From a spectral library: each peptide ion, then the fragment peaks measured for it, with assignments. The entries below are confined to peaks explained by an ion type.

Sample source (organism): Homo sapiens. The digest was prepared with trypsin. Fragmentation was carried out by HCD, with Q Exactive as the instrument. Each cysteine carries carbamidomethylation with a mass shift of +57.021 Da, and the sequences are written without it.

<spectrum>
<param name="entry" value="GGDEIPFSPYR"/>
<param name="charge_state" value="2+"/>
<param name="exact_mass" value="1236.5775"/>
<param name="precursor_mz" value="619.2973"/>
<masses>102.056 115.051 120.081 136.076 158.093 175.120 230.078 245.078 331.127 341.109 358.162 359.121 383.700 418.210 435.237 522.270 669.334 749.363 766.391 879.472</masses>
<heights>6 3 5 4 4 8 17 15 6 5 4 18 3 6 4 4 5 4 100 6</heights>
<annotation>"Imm-E" "b2" "Imm-F" "Imm-Y" "y1-NH3" "y1" "b3" "DE internal" "a4" "b4-H2O" "DEI internal" "b4" "y6^2+" "y3-NH3" "y3" "y4" "y5" "y6-NH3" "y6" "y7"</annotation>
</spectrum>
Estimated probability: 99%

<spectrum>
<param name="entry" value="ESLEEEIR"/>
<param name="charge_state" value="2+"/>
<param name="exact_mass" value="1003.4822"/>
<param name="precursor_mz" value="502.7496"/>
<masses>102.056 158.093 173.129 175.119 189.087 199.072 201.123 215.139 217.082 241.083 243.134 259.093 271.176 288.203 312.156 417.247 528.279 546.290 657.322 675.332 788.416 875.448</masses>
<heights>31 9 19 61 22 22 11 12 13 11 17 10 7 62 11 33 11 89 43 100 34 11</heights>
<annotation>"a1" "y1-NH3" "SL-CO internal" "y1" "a2" "b2-H2O" "SL internal" "LE-CO internal" "b2" "EE-H2O internal" "LE internal" "EE internal" "y2-NH3" "y2" "b3-H2O" "y3" "y4-H2O" "y4" "y5-H2O" "y5" "y6" "y7"</annotation>
</spectrum>
Estimated probability: 99%

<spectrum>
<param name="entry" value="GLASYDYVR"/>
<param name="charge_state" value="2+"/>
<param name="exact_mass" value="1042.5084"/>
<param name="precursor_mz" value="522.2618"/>
<masses>131.083 136.076 143.118 159.077 171.113 175.120 214.156 224.140 242.151 274.188 437.252 552.279 715.345 802.373 873.414</masses>
<heights>5 17 100 5 57 45 12 10 16 3 27 23 28 53 64</heights>
<annotation>"AS-CO internal" "Imm-Y" "a2" "AS internal" "b2" "y1" "a3" "b3-H2O" "b3" "y2" "y3" "y4" "y5" "y6" "y7"</annotation>
</spectrum>
Estimated probability: 99%